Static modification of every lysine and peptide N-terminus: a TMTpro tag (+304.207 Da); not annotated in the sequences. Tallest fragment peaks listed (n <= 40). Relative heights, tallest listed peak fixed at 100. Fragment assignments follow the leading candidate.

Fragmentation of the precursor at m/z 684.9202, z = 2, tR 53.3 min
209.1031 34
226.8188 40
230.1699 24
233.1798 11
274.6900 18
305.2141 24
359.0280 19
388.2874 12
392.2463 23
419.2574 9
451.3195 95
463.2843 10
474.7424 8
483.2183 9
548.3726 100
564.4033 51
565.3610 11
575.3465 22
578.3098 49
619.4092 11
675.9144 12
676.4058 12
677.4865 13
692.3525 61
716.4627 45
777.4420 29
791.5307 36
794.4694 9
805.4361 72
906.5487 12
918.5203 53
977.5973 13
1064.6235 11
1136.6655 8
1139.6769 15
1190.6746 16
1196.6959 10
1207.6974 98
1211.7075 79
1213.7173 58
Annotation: 305.2141 is whole tag | 392.2463 is b1 | 451.3195 is y1 | 463.2843 is b2 | 564.4033 is y2 | 578.3098 is b3 | 675.9144 is precursor-H2O++ | 676.4058 is precursor-NH3++ | 677.4865 is y3 | 692.3525 is b4 | 777.4420 is a5 | 791.5307 is y4 | 805.4361 is b5 | 906.5487 is y5 | 918.5203 is b6 | 977.5973 is y6
Candidate peptides: {"SADNIIK": "99%"}
PTMs: only the fixed ones | Calculated monoisotopic mass: 1367.8270 Da | Mass error: -0.8 ppm | Intensity explained: 46% | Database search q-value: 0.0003 | Protein match: DNA ligase (ligA, Q6MRL9) | Location: 512-518 | Species: Bdellovibrio bacteriovorus

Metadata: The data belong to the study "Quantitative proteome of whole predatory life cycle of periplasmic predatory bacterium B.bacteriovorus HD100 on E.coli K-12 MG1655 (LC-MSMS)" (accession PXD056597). Source species: Bdellovibrio bacteriovorus HD100. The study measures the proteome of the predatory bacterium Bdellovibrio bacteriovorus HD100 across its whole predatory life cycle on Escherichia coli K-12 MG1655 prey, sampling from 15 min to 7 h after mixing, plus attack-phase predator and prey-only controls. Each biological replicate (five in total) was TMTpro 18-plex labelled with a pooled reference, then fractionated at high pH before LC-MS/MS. Sample details: strain: HD100 and K-12 MG1655; material: cell pellet; genotype: wild type; medium: Ca/HEPES buffer. The protease used was trypsin. Data acquired on Orbitrap Fusion Lumos.